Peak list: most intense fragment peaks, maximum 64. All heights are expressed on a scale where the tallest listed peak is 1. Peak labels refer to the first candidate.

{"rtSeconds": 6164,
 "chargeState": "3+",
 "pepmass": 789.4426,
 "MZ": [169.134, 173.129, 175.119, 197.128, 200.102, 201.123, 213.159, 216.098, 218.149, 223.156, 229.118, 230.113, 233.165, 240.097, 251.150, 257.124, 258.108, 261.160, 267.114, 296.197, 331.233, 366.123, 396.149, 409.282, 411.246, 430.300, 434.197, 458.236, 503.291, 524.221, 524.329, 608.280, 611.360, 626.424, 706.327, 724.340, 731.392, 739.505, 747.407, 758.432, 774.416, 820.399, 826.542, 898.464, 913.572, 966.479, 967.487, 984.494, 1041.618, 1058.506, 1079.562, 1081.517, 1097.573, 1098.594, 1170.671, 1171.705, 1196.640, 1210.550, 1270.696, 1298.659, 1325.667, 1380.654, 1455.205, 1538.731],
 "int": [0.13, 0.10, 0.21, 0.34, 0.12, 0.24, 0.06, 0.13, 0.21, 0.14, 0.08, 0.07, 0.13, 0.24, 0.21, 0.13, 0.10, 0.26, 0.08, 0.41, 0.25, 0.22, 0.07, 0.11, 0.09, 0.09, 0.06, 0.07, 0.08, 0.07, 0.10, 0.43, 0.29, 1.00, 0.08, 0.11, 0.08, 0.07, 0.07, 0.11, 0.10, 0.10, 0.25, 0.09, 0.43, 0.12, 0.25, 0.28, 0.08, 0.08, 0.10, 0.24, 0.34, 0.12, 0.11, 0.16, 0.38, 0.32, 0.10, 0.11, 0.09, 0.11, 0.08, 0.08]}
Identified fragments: y6 = 626.424 | y9 = 913.572 | PVV internal = 296.197 | b10 = 1196.640 | b9 = 1097.573 | PV internal = 197.128 | b8 = 984.494 | b2 = 261.160 | y3 = 331.233 | y8 = 826.542 | EQ-H2O internal = 240.097 | y2-NH3 = 201.123 | y2 = 218.149 | PV-CO internal = 169.134 | a2 = 233.165 | QS internal = 216.098 | b9 iso1 = 1098.594 | b8-H2O = 966.479 | y11 = 1170.671 | IPVV internal = 409.282 | b9-H2O = 1079.562 | EQ internal = 258.108 | y4 = 430.300 | y10 = 1041.618 | VE internal = 229.118 | SH[Carbamidomethyl]QN internal = 524.221 | y7 = 739.505 | EQ-CO internal = 230.113 | LV internal = 213.159
Putative IDs:
  LFISH[Carbamidomethyl]QNSLVEQSSIPVVIAK (confidence 55%)
Observed mass: 2365.306 Da

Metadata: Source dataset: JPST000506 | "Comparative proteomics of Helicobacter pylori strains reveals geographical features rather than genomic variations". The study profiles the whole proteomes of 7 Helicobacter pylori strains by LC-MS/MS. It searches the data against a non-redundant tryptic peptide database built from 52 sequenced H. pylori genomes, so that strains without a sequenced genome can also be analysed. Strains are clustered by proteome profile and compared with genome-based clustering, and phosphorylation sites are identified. Sample conditions: organism: Helicobacter pylori. Proteins were cut into peptides with trypsin.